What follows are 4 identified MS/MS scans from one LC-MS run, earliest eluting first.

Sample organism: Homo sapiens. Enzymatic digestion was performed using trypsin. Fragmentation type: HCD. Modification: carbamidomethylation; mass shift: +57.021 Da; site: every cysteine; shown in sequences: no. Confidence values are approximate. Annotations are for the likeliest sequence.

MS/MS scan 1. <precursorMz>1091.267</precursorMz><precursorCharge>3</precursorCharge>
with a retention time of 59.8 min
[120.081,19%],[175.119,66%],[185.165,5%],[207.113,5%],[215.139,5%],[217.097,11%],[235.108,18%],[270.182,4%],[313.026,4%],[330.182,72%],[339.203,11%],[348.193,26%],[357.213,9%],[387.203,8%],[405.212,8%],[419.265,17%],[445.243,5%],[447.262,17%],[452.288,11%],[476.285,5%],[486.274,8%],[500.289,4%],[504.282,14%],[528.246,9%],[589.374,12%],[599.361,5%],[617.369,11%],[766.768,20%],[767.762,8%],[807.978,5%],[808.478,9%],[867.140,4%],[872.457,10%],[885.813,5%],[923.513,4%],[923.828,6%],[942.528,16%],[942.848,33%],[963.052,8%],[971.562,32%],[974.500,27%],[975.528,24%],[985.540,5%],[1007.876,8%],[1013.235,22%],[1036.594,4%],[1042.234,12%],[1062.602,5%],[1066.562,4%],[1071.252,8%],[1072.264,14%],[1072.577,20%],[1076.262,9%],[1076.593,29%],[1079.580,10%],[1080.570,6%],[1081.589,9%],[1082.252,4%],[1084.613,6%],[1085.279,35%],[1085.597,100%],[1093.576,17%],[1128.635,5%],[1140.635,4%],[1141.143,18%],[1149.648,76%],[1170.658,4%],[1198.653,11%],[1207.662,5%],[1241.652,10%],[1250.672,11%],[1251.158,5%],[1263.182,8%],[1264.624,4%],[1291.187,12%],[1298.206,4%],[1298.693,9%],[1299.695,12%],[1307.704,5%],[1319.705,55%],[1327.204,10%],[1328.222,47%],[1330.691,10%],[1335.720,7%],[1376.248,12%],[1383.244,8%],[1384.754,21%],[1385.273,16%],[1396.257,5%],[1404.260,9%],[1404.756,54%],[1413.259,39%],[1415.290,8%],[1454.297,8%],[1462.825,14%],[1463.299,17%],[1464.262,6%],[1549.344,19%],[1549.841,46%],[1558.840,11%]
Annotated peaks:
175.119,y1
445.243,y6++
807.978,y13++
971.562,y16++
1149.648,y19++
1299.695,y22++
1328.222,y23++
1384.754,y24++
1413.259,y25++
1462.825,y26++
1013.235,y27+++
235.108,b2
348.193,b3
447.262,b4
504.282,b5
617.369,b6
974.500,b10
1549.344,b28++
872.457,y6-NH3
985.540,y7-NH3
963.052,y16-NH3++
1140.635,y19-H2O++
1141.143,y19-NH3++
1198.653,y20-NH3++
1291.187,y22-NH3++
1319.705,y23-NH3++
1376.248,y24-NH3++
1404.260,y25-H2O++
1404.756,y25-NH3++
1454.297,y26-NH3++
217.097,b2-H2O
330.182,b3-H2O
486.274,b5-H2O
599.361,b6-H2O
207.113,a2
419.265,a4
476.285,a5
589.374,a6
1085.279,precursor-H2O+++
1085.597,precursor-NH3+++
215.139,internal-TL
270.182,internal-LVG
357.213,internal-SLVG
120.081,Imm-F
1549.841,b28++ isotope
ID: FSLVGIGGQDLNEGNRTLTLALIWQLMRR
Confidence: 0.90
Matched intensity: 66%
From protein: Plastin-2 (LCP1, P13796)
Protein positions: 473-501
Stretches of unproven order: F1-S2, G8-D10, L11-E13, G14-R16, T17-I23, W24-R28

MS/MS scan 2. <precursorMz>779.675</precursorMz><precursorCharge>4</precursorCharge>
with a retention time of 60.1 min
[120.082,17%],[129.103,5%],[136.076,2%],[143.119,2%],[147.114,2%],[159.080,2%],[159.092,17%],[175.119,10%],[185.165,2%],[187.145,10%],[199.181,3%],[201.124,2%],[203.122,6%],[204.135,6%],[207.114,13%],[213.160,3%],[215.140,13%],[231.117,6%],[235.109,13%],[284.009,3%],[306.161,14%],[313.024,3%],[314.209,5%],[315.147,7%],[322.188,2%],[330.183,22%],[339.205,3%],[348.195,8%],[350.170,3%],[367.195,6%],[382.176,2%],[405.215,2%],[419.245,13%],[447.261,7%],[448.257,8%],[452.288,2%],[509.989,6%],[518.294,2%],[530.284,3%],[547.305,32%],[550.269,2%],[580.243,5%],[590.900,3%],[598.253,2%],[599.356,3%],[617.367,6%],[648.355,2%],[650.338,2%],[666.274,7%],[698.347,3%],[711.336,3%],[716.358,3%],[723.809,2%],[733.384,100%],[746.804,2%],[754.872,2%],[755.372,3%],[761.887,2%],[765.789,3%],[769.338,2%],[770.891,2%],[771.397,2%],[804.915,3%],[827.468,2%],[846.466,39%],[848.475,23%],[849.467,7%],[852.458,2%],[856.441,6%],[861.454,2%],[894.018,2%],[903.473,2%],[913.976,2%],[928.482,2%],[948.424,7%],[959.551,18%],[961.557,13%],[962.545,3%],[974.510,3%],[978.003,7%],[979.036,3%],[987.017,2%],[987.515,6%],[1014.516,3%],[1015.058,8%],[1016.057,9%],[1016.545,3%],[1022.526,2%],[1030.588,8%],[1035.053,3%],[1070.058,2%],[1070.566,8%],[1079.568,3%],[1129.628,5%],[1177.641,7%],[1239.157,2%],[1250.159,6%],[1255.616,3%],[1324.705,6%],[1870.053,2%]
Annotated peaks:
175.119,y1
306.161,y2
419.245,y3
547.305,y4
733.384,y5
367.195,y5++
846.466,y6
959.551,y7
1030.588,y8
1015.058,y17++
1250.159,y22++
235.109,b2
348.195,b3
447.261,b4
617.367,b6
987.017,b19++
716.358,y5-NH3
330.183,b3-H2O
599.356,b6-H2O
1070.566,b11-NH3
978.003,b19-H2O++
1070.058,b21-H2O++
207.114,a2
185.165,internal-LV-CO
187.145,internal-TL-CO
201.124,internal-SL
213.160,internal-LV
215.140,internal-TL
315.147,internal-WQ
120.082,Imm-F
159.092,Imm-W
ID: FSLVGIGGQDLNEGNRTLTLALIWQLMR
Confidence: 0.99
Matched intensity: 62%
From protein: Plastin-2 (LCP1, P13796)
Protein positions: 473-500
Stretches of unproven order: F1-S2, G5-I6, G7-L11, N12-T19

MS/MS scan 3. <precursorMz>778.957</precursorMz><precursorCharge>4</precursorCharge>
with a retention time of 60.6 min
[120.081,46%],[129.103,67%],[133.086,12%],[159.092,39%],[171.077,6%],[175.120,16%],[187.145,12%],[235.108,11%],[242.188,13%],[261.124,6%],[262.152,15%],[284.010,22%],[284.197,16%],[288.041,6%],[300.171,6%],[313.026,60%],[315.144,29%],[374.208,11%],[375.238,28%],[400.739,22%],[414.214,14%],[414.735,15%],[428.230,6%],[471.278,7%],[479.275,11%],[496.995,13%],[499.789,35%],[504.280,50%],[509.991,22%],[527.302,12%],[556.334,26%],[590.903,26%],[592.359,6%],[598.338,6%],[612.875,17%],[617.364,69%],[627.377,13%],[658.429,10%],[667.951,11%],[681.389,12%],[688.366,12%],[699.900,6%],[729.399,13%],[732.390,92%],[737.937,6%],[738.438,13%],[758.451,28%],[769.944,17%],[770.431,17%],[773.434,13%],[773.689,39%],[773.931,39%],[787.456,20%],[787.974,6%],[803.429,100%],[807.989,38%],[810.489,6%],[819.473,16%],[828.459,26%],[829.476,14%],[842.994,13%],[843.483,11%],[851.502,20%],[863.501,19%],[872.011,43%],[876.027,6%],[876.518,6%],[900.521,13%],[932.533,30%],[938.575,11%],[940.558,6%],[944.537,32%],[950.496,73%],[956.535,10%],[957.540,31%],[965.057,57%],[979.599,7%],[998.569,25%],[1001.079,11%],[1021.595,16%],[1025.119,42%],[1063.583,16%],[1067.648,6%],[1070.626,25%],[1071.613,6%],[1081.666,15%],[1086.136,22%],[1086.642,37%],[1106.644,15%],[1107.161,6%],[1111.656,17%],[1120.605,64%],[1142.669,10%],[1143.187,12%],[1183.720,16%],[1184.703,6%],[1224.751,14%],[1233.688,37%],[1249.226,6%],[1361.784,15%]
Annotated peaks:
175.120,y1
262.152,y2
375.238,y3
504.280,y4
617.364,y5
732.390,y6
803.429,y7
950.496,y8
1063.583,y9
1120.605,y10
1233.688,y11
1361.784,y12
681.389,y12++
737.937,y13++
851.502,y15++
944.537,y16++
1001.079,y17++
1086.136,y19++
1142.669,y20++
770.431,b13++
876.518,b15++
940.558,b16++
627.377,b16+++
842.994,y15-NH3++
284.197,internal-LGL
374.208,internal-PYL
414.214,internal-WQV
428.230,internal-LWQ
527.302,internal-LWQV
120.081,Imm-F
159.092,Imm-W
1086.642,y19++ isotope
ID: [Acetyl]-EGKPYLVLGLLWQVIKIGLFADIELSR
Confidence: 0.95
Matched intensity: 42%
From protein: Plastin-2 (LCP1, P13796)
Protein positions: 218-244
Stretches of unproven order: E1-V7, G9-L10

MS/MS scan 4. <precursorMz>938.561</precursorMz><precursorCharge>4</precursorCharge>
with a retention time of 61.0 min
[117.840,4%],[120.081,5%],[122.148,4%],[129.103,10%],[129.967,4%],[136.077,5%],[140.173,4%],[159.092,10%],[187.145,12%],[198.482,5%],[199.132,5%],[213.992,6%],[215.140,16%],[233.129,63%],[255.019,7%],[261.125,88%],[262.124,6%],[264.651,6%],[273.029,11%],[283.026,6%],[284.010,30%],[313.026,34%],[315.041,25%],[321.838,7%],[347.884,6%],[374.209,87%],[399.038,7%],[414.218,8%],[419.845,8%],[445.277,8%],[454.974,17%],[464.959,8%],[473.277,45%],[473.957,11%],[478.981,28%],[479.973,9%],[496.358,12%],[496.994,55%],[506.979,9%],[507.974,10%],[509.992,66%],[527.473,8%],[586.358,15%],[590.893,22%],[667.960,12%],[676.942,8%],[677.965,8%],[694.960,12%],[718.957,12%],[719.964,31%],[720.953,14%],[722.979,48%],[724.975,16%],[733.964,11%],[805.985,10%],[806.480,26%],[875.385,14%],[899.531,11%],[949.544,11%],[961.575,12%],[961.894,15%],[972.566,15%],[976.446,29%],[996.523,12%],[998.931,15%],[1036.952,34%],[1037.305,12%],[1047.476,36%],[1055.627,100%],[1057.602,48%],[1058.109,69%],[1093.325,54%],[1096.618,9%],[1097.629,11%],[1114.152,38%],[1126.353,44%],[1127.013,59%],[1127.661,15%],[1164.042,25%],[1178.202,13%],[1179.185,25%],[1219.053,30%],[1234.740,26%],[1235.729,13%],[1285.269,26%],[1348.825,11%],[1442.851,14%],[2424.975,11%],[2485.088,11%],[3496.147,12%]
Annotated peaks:
805.985,y14++
972.566,y17++
1057.602,y19++
1114.152,y20++
1178.202,y21++
1234.740,y22++
998.931,y26+++
1093.325,y29+++
1126.353,y30+++
1164.042,y31+++
261.125,b2
374.209,b3
473.277,b4
586.358,b5
1055.627,b9
233.129,a2
414.218,internal-WQV
120.081,Imm-F
136.077,Imm-Y
159.092,Imm-W
806.480,y14++ isotope
1058.109,y19++ isotope
ID: PYLVLGLLWQVIKIGLFADIELSRNEALIALLR via the M+1 peak
Confidence: 0.90
Matched intensity: 43%
From protein: Plastin-2 (LCP1, P13796)
Protein positions: 221-253
Stretches of unproven order: P1-Y2, G6-L7, L8-W9, Q10-V11, G15-L16, F17-D19, I20-R33